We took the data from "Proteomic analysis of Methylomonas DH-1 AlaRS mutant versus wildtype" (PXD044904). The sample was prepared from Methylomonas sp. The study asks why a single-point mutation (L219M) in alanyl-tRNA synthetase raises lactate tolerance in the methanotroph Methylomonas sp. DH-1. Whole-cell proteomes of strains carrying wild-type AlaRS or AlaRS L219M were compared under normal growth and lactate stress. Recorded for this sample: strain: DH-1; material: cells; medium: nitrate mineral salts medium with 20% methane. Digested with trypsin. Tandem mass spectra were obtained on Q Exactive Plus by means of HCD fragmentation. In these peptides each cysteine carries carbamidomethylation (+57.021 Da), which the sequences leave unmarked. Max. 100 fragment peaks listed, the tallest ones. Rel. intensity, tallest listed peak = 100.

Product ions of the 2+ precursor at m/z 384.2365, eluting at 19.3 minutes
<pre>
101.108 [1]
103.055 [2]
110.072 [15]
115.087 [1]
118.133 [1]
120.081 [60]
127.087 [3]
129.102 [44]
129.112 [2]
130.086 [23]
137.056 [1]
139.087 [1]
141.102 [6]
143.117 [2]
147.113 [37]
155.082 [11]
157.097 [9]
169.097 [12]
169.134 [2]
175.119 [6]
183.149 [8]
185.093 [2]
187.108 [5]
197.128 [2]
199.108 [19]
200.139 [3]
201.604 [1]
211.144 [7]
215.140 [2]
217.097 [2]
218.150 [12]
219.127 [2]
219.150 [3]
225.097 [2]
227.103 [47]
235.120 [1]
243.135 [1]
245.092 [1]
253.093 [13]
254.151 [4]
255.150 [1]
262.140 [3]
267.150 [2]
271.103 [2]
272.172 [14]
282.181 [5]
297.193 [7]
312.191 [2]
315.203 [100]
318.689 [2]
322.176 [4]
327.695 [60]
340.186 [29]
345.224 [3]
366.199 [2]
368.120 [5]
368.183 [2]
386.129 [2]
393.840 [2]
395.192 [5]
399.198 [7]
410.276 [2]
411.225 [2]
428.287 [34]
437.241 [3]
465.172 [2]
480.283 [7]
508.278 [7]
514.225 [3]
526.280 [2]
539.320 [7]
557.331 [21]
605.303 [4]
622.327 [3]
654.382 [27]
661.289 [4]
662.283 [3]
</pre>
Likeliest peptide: IPELPAK (prob. 0.99)
Mods: none | Elemental formula: C36H62N8O10 | Calculated monoisotopic mass: 766.4589 Da | Mass error: -0.6 ppm | Backbone bonds with an ion: 6 of 6 | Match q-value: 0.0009 | Neutral mass: 766.458 Da
Marked peaks: y3 315.20, y6 2+ 327.70, internal-PE 227.10, y1-H2O 129.10, y1 147.11, y4 428.29, b3 340.19, y6 654.38, y1-NH3 130.09, y5 557.33, internal-PE-CO 199.11, internal-PA 169.10, y2 218.15, a2 183.15, y3-H2O 297.19, internal-PELPA 508.28, b2 211.14, y5-H2O 539.32, internal-PA-CO 141.10, internal-LPA 282.18, b3-H2O 322.18, internal-PELP 437.24, y2-H2O 200.14, a3 312.19, y6-H2O 2+ 318.69, y4-H2O 410.28, internal-ELPA 411.23, internal-EL-CO 215.14, internal-EL 243.14, Imm-K 101.11